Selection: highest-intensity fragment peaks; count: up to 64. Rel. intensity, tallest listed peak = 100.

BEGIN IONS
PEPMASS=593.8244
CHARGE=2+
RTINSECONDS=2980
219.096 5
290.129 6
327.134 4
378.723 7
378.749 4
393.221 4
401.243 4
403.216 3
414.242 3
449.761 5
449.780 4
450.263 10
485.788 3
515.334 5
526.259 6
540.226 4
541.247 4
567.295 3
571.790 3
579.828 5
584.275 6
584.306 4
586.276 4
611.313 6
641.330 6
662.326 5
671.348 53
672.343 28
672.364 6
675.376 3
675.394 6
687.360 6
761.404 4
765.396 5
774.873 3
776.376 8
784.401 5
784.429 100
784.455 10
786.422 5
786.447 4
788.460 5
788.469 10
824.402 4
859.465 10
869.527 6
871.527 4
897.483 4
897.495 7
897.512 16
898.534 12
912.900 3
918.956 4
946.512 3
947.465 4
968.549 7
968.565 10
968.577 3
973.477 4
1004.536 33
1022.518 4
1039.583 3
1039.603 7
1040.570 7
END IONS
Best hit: [Carbamyl]-RLTAADIIAAE (confidence 0.85); none of these (confidence 0.15)
Modified residues: carbamylation on the N-terminus | Elemental formula: C50H87N15O18 | Explained intensity: 37% | Bond coverage: 6 of 10 | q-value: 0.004 | Protein's organism: Candidatus Lokiarchaeum | Observed mass: 1185.634 Da | Order not shown by the fragments: R1-T3, A4-D6
Peaks accounted for: y2 219.096; y3 290.129; y4 403.216; b3 414.242; b6 671.348; b7 784.429; b8 897.512; b9 968.549; b10 1039.583

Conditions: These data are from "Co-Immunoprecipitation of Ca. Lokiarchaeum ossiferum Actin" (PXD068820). The analysed material came from Candidatus Lokiarchaeum ossiferum. Recorded for this sample: material: formaldehyde-crosslinked cell lysate; treatment: anti-Lokiactin antibody pull-down; extract: immunoprecipitation, on-bead digest. Protein digestion was performed with trypsin. Instrument = timsTOF HT.